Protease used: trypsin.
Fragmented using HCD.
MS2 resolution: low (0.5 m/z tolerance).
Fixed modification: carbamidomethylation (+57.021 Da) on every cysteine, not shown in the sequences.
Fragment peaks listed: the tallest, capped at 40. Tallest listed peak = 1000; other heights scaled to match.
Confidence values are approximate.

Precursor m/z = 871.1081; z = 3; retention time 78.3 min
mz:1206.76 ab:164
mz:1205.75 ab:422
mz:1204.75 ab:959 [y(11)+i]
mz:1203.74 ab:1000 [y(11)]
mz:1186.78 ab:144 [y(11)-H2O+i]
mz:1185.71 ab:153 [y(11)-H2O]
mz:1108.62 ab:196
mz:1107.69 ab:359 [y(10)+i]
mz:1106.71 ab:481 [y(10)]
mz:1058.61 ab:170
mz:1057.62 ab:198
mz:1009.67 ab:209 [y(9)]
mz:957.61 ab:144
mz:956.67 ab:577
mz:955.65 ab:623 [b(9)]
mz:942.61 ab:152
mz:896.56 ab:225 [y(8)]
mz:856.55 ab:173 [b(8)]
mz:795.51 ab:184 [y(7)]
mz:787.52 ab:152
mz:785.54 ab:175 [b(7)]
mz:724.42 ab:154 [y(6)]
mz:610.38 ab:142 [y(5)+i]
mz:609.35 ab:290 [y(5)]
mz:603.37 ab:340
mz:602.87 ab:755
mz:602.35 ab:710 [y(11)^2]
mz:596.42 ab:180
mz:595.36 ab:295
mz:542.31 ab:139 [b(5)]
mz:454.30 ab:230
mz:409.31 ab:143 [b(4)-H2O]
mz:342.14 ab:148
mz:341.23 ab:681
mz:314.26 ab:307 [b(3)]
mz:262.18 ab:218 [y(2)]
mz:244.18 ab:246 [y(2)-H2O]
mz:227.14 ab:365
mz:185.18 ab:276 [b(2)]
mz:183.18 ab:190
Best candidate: IAEIDKDAVPENLPPLTADFAEDK, very high
Modifications: none; Calculated monoisotopic mass: 2610.3065 Da; Specificity: one end was not made by the enzyme; Residues whose order the peaks leave open: I1-A2, I4-D5, K6-D7, P10-L13, F20-E22, D23-K24